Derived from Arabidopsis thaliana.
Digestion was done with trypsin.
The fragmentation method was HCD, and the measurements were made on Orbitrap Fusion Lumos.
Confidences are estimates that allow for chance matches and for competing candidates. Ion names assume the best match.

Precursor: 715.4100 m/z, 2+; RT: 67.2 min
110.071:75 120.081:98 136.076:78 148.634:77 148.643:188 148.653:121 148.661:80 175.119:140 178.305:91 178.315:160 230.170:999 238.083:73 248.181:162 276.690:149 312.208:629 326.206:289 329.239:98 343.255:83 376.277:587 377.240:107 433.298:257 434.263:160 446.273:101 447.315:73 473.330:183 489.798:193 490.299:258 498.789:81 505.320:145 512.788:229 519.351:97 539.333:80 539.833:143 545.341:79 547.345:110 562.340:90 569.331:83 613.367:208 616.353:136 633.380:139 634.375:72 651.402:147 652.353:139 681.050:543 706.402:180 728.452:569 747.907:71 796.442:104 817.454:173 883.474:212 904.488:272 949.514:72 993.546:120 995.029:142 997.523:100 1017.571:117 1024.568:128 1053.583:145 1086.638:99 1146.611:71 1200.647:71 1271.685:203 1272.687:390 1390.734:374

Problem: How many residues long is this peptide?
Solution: Peptide length = 9 residues.

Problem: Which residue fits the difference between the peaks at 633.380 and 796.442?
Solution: The match is tyrosine (Y): gap 163.062, residue mass 163.063.

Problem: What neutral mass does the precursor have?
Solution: Computed: 1428.805 Da. Method: (m/z − 1.00728) × 2.

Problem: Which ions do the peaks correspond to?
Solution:
120.081: immonium F
136.076: immonium Y
230.170: whole tag
376.277: y1
377.240: b1
433.298: y2
434.263: b2
519.351: a3
547.345: b3
562.340: y3
616.353: y4-NH3
633.380: y4
634.375: b4
706.402: precursor-H2O 2+
796.442: y5
883.474: y6
997.523: b7
1053.583: y8

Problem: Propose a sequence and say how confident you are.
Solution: (tmt)-FGISYAEGK(tmt)
Reliability: almost certain

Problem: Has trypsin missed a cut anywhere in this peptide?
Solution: None were missed.